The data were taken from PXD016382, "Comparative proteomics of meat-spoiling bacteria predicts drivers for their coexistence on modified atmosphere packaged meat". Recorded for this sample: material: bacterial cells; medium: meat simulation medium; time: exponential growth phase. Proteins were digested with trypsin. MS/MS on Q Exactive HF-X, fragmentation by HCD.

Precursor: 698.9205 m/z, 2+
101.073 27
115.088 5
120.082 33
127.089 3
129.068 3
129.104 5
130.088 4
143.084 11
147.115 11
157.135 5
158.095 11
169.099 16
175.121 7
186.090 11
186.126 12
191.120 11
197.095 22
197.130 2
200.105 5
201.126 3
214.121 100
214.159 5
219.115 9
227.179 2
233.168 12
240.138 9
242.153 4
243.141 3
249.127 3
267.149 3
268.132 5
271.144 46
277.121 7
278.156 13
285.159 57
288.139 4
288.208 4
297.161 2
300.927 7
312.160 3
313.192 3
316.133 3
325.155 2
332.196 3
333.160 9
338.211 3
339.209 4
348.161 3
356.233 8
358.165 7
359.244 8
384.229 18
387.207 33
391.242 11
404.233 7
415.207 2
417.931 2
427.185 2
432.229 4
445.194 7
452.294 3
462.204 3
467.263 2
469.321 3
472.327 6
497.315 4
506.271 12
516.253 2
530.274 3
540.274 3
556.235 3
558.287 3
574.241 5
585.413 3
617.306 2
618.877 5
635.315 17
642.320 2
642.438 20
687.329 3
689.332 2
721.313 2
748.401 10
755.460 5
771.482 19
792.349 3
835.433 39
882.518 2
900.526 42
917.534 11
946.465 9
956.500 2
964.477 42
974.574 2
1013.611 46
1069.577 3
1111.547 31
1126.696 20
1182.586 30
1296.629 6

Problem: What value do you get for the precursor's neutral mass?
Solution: From (m/z − 1.00728) × 2 we get 1395.826 Da.

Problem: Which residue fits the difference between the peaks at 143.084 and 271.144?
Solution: They sit 128.060 apart, and that matches glutamine (Q) (residue mass 128.059).

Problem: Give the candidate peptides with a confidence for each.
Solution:
1. AAQILEEGLLALR (prob. 99%)

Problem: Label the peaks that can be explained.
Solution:
101.073  Q immonium
115.088  a2
143.084  b2
158.095  y1-17
175.121  y1
271.144  b3
288.208  y2
313.192  AQI internal
356.233  a4
359.244  y3
384.229  b4
469.321  a5
472.327  y4
497.315  b5
585.413  y5
618.877  y11-18^2
642.438  y6
771.482  y7
882.518  y8-18
900.526  y8
1013.611  y9
1126.696  y10
Further peaks fit a co-eluting peptide: VNAFESIEDIMK [z=2] - y1 147.115, b2 214.121, y2 278.156, b3 285.159, y3 391.242, b4 432.229, y4 506.271, y5 635.315, y6 748.401, y7 835.433, y8 964.477, y9 1111.547, y10 1182.586, y11 1296.629